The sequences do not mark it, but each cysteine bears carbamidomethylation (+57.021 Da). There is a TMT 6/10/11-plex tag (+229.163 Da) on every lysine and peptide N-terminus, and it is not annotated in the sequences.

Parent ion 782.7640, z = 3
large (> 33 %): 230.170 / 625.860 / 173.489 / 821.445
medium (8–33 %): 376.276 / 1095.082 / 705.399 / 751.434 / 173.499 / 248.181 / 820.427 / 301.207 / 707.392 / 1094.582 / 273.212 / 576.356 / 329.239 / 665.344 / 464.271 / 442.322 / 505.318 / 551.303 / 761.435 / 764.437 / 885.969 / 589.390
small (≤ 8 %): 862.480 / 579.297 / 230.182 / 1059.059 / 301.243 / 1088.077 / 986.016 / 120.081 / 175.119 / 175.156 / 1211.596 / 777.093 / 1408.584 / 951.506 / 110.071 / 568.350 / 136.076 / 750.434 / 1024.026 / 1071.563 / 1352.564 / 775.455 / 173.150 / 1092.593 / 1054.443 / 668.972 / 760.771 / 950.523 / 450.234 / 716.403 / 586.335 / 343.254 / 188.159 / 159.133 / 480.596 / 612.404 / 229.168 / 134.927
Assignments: 136.076 imm Y, 230.170 whole tag, 273.212 a1, 301.207 b1, 376.276 y1, 464.271 b2, 505.318 y2, 551.303 b3, 568.350 b6^2+, 576.356 y3, 625.860 b7^2+, 665.344 b4, 705.399 y4, 707.392 b8^2+, 777.093 parent-17^3+, 820.427 y5, 821.445 b10^2+, 885.969 b11^2+, 986.016 b13^2+, 1211.596 y8
Possible identities:
1. AYSNIKDYIDEAEK - 99%
Molecular formula: C97[13C]12H171N20[15N]3O33
Intensity explained: 52%
Bond coverage: 12 of 13
Precursor neutral mass: 2345.270 Da
Residues whose order the peaks leave open: I5-K6

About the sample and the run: The sample is from Sus scrofa domesticus. Sample conditions: strain: Large White; material: myocardial tissue. The proteins underwent trypsin digestion. For these measurements the instrument was Orbitrap Fusion and fragmentation was done by HCD.